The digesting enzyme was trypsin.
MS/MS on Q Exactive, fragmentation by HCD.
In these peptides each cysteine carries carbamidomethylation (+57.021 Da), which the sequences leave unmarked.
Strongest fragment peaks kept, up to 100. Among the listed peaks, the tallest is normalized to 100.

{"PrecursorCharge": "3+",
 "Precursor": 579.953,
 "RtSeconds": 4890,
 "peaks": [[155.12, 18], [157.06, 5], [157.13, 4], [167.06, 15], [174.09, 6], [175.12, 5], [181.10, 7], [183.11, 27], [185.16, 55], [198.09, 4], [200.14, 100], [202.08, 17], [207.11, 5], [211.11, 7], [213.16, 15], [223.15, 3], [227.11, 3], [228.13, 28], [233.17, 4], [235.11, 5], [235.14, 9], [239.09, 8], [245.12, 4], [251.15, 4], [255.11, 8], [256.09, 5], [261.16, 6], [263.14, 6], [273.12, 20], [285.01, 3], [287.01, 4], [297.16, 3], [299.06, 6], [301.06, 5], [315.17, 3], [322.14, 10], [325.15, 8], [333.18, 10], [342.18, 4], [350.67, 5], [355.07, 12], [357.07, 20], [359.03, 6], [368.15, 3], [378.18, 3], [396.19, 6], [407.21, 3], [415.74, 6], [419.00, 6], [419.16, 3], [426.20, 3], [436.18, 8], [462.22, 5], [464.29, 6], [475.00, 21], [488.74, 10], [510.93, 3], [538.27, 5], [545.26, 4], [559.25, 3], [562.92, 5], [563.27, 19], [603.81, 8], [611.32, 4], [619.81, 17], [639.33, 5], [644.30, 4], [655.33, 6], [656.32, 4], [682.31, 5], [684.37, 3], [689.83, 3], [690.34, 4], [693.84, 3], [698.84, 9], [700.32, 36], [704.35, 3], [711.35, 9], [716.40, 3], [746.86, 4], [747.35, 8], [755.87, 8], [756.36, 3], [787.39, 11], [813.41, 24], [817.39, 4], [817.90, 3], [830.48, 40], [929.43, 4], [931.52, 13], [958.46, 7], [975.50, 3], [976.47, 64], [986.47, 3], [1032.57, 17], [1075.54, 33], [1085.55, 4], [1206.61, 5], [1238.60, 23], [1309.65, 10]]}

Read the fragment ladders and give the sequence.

The 3+ precursor ion, m/z 579.953, has neutral mass 1736.837 Da.

From a start of water plus a proton (19.018), the y ions read from the C-terminal end:
y ion 333.18: +314.16 = a gap that fits K + W (order open)
y ion 462.22: +129.04 = E
y ion 563.27: +101.05 = T
y ion 700.32: +137.05 = H
y ion 813.41: +113.09 = L/I
y ion 976.47: +163.06 = Y
y ion 1075.54: +99.07 = V
y ion 1238.60: +163.06 = Y
y ion 1309.65: +71.05 = A
Subtracting the last y ion from MH+: 428.19 = a gap of unknown composition

For the b series, read from the N-terminus and start from a proton (1.007):
b2 228.13: +227.12 = a gap that fits A + R, or L/I + N, or Q + V (order open)
b3 342.18: +114.05 = N

Joining the ladders at b 342.18 and y 1309.65: 87.02 = S

Partial sequence: [gap 227.12]NSAYVYLHTE[gap 314.16]. Each L may be isoleucine.

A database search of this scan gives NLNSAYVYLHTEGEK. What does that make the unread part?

227.12 = NL (calculated 227.127)
314.16 = GEK (calculated 314.159)
Whole peptide: calculated 1736.837 Da, measured 1736.837.

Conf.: almost certain
Fragment annotation:
int NS-CO: 174.09
a(2): 200.14
int NS: 202.08
int AY-CO: 207.11
b(2)-NH3: 211.11
int LH-CO: 223.15
b(2): 228.13
int AY: 235.11
int YV-CO: 235.14
int LH: 251.15
int NSA-H2O: 255.11
int YV: 263.14
int NSA: 273.12
y(3)-H2O: 315.17
int SAY: 322.14
b(3)-NH3: 325.15
y(3): 333.18
b(3): 342.18
y(6)^2: 350.67
y(7)^2: 407.21
int NSAY: 436.18
y(4): 462.22
y(8)^2: 488.74
y(9)^2: 538.27
y(5): 563.27
y(10)^2: 619.81
y(11)^2: 655.33
y(6)-H2O: 682.31
y(12)-H2O^2: 689.83
y(12)-H2O^2 M+1: 690.34
y(12)^2: 698.84
y(6): 700.32
y(13)-H2O^2: 746.86
y(13)-NH3^2: 747.35
y(13)^2: 755.87
y(7): 813.41
y(8)-H2O: 958.46
y(8): 976.47
y(9): 1075.54
y(10): 1238.60
y(11): 1309.65